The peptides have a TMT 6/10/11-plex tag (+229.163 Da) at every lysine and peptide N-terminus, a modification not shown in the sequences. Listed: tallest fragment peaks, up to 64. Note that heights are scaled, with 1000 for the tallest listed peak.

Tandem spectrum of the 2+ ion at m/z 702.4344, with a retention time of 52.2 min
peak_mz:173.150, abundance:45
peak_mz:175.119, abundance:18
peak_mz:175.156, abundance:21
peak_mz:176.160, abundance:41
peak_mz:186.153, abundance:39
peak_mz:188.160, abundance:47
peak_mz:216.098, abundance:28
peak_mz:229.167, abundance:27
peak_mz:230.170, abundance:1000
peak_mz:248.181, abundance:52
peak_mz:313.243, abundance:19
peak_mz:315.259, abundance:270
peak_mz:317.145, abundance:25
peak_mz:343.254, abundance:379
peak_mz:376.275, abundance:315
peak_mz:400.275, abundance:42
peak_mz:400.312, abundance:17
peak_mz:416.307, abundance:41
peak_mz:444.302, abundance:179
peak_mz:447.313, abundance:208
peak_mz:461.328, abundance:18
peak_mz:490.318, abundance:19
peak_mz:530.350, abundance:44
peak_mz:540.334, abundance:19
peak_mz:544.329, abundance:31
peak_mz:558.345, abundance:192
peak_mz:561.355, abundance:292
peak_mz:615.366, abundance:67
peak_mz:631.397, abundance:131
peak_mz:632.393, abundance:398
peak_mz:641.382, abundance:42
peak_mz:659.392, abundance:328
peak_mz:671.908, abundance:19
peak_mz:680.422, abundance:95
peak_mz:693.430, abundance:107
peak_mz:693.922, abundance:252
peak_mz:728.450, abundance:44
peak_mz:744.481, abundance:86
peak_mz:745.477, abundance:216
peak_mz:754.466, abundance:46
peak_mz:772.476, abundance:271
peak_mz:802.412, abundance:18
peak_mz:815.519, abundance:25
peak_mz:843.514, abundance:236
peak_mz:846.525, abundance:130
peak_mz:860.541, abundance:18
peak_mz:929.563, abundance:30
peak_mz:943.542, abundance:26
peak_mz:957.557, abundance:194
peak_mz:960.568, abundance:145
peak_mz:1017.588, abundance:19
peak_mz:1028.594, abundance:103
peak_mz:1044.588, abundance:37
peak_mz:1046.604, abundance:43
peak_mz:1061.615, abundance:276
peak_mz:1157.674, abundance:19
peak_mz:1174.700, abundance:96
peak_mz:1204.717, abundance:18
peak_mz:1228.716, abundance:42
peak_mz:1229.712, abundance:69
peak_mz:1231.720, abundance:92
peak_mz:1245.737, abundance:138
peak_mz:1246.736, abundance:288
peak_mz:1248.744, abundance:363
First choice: LTNTLANAK
Probability correct: 99%
Also possible: none in contention
Mods: only the fixed ones; Calculated mass: 1402.8550 Da; Precursor mass error: -0.5 ppm; Intensity explained: 78%; Backbone bonds with an ion: 8 of 8; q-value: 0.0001; Protein: Muscle-specific protein 300 kDa (Msp300, M9MRD1); Location: 7646-7654; Organism: Drosophila melanogaster; Precursor neutral mass: 1402.854 Da; Order not fixed by the main ion series: none
Assignments: y1 (376.275), y2 (447.313), y3 (561.355), y4 (632.393), y5 (745.477), y6 (846.525), y7 (960.568), y8 (1061.615), b1 (343.254), b2 (444.302), b3 (558.345), b4 (659.392), b5 (772.476), b6 (843.514), b7 (957.557), b8 (1028.594), y3-NH3 (544.329), y4-NH3 (615.366), y5-NH3 (728.450), y7-NH3 (943.542), y8-NH3 (1044.588), b3-H2O (540.334), b4-H2O (641.382), b5-H2O (754.466), a1 (315.259), a2 (416.307), a3 (530.350), a4 (631.397), a5 (744.481), a6 (815.519), a7 (929.563), parent-H2O++ (693.430), parent-NH3++ (693.922), internal TN (216.098), internal TNT (317.145), tag ion (230.170)

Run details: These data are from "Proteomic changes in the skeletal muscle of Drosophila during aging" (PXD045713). The biological material was derived from Drosophila melanogaster. Recorded for this sample: run type: fraction series; strain: w1118; material: thorax (skeletal muscle), male; mixed conditions: age 1 week and 8 weeks; fraction: 6. The sample was digested using trypsin. These are HCD spectra acquired on Orbitrap Fusion.